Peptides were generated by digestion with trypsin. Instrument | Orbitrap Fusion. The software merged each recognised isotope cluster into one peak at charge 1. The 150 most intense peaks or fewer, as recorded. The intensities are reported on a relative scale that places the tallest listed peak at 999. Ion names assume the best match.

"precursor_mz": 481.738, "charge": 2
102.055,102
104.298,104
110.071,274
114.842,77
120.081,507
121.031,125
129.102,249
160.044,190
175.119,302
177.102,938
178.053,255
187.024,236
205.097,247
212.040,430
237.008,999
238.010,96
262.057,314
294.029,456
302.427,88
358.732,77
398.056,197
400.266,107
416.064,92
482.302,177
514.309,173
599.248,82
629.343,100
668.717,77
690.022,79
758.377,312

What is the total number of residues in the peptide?
It contains 8 residues.

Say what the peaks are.
175.12 -> y1 | 400.27 -> y3 | 514.31 -> y4 | 758.38 -> y6 | 205.10 -> b2 | 177.10 -> a2 | 102.06 -> immonium E | 120.08 -> immonium F

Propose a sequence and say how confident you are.
GFEDNPKR (near certain)

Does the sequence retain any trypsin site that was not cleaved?
The enzyme failed to cut after K7, giving a count of 1.

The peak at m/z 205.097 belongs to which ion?
The peak at m/z 205.097 is assigned to b2, which represents the first 2 residues (GF), charge 1+.